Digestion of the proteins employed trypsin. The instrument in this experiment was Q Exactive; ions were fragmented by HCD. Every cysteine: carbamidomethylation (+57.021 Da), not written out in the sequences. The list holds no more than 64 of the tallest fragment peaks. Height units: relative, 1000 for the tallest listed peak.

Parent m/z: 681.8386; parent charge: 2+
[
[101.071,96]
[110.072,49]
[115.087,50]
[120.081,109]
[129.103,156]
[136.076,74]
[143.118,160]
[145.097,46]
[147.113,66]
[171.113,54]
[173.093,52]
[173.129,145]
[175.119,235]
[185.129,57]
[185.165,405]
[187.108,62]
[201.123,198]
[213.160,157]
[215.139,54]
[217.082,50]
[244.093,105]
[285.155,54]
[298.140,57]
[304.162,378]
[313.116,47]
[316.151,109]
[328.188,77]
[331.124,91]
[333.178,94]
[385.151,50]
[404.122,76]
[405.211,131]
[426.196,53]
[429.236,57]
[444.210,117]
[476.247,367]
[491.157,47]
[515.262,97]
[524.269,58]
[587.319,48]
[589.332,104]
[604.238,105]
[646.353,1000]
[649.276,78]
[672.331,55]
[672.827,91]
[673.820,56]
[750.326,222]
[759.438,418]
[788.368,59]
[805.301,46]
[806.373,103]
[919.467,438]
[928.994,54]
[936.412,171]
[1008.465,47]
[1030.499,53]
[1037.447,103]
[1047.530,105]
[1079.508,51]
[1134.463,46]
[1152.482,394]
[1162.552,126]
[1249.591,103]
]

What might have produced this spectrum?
{"LSDQCIGIATER": "confident, 99%"}

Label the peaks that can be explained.
101.071: Imm-Q; 143.118: internal-IG-CO; 145.097: internal-AT-CO; 171.113: internal-IG; 173.093: internal-AT; 173.129: a2; 175.119: y1; 185.129: internal-IA; 201.123: b2; 244.093: internal-DQ; 298.140: b3-H2O; 304.162: y2; 313.116: internal-SDQ-H2O; 316.151: b3; 331.124: internal-SDQ; 404.122: internal-DQC; 405.211: y3; 426.196: b4-H2O; 444.210: b4; 476.247: y4; 491.157: internal-SDQC; 515.262: y9-H2O²⁺; 524.269: y9²⁺; 589.332: y5; 604.238: b5; 646.353: y6; 672.827: parent-H2O²⁺; 759.438: y7; 919.467: y8; 1030.499: y9-NH3; 1047.530: y9; 1162.552: y10; 1249.591: y11

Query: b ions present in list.
b2, b3, b4 and b5.

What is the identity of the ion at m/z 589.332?
Ion y5 is the peak at m/z 589.332: the last 5 residues (IATER), charge 1+.

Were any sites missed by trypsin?
No missed cleavages.

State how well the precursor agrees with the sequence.
The error is +1.3 ppm, given a calculated m/z of 681.8377.